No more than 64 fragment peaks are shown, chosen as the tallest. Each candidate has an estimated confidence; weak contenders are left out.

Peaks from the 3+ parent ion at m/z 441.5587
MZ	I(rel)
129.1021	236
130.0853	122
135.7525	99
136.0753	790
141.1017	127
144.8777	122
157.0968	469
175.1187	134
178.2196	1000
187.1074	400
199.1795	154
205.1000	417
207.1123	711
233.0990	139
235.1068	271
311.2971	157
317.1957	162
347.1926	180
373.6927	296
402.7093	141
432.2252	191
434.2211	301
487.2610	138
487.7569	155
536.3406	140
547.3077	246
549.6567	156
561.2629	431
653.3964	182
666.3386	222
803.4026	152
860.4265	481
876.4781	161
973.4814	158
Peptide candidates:
  TMDVSK[GG]LSAEK (99%)
PTMs: a diglycine remnant of ubiquitin on K6; Intensity explained: 18%; Bonds covered: 4 of 10; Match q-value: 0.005; Precursor neutral mass: 1321.654 Da; Order taken from the database: T1-V4, S5-K6, A9-K11
Fragment assignments: 129.1021: y1-H2O, 130.0853: y1-NH3, 205.1000: a2, 347.1926: y3, 434.2211: y4, 547.3077: y5, 876.4781: y7

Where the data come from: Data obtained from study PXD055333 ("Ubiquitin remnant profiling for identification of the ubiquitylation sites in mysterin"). Sample from Homo sapiens. Recorded for this sample: strain: HEK293T; material: cells; genotype: mysterin ATPase mutant (K2426A/K2775A) overexpression; extract: K-ε-GG ubiquitin remnant peptide enrichment. Protein cleavage by trypsin. Note that the data were acquired on Orbitrap Fusion Lumos with HCD fragmentation.